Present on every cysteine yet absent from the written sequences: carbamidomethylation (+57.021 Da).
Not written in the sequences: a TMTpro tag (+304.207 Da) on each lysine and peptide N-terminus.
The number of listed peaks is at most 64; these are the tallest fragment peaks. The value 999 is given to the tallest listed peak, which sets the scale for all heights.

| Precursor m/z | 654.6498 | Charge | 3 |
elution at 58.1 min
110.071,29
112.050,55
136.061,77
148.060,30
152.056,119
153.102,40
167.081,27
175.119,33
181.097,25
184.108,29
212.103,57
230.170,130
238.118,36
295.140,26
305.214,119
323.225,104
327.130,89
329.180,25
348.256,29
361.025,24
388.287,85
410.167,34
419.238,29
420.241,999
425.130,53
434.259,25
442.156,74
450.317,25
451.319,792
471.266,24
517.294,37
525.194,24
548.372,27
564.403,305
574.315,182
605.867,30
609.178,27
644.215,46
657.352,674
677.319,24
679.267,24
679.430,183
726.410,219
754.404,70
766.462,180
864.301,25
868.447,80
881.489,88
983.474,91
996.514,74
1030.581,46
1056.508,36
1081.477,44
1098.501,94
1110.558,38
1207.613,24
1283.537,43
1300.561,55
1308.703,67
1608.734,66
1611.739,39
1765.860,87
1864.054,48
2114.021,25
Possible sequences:
#1 DPGT[Phospho]PNDDSDIK: 99%
Modifications: phosphorylation on T4
Chemical formula: C67[13C]14H131N16[15N]4O33P
Precursor error: -0.0 ppm
Bond coverage: 11 of 11
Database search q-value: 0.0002
Fragment ions:
110.071,29 unknown
112.050,55 unknown
136.061,77 unknown
148.060,30 unknown
152.056,119 unknown
153.102,40 unknown
167.081,27 unknown
175.119,33 unknown
181.097,25 unknown
184.108,29 int. PN-CO
212.103,57 int. PN
230.170,130 unknown
238.118,36 unknown
295.140,26 unknown
305.214,119 intact tag
323.225,104 unknown
327.130,89 int. PND
329.180,25 unknown
348.256,29 unknown
361.025,24 unknown
388.287,85 unknown
410.167,34 unknown
419.238,29 unknown
420.241,999 b1
425.130,53 unknown
434.259,25 unknown
442.156,74 int. PNDD
450.317,25 unknown
451.319,792 y1
471.266,24 unknown
517.294,37 b2
525.194,24 unknown
548.372,27 unknown
564.403,305 y2
574.315,182 b3
605.867,30 unknown
609.178,27 unknown
644.215,46 int. PNDDSD
657.352,674 b4-H3PO4
677.319,24 unknown
679.267,24 unknown
679.430,183 y3
726.410,219 unknown
754.404,70 b5-H3PO4
766.462,180 y4
864.301,25 unknown
868.447,80 b6-H3PO4
881.489,88 y5
983.474,91 b7-H3PO4
996.514,74 y6
1030.581,46 unknown
1056.508,36 unknown
1081.477,44 unknown
1098.501,94 b8-H3PO4
1110.558,38 y7
1207.613,24 y8
1283.537,43 unknown
1300.561,55 b10-H3PO4
1308.703,67 unknown
1608.734,66 unknown
1611.739,39 unknown
1765.860,87 unknown
1864.054,48 unknown
2114.021,25 unknown

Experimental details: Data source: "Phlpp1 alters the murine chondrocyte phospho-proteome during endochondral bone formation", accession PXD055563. The sample was taken from Mus musculus. The proteins had been digested by trypsin. The spectra were recorded on Orbitrap Fusion Lumos.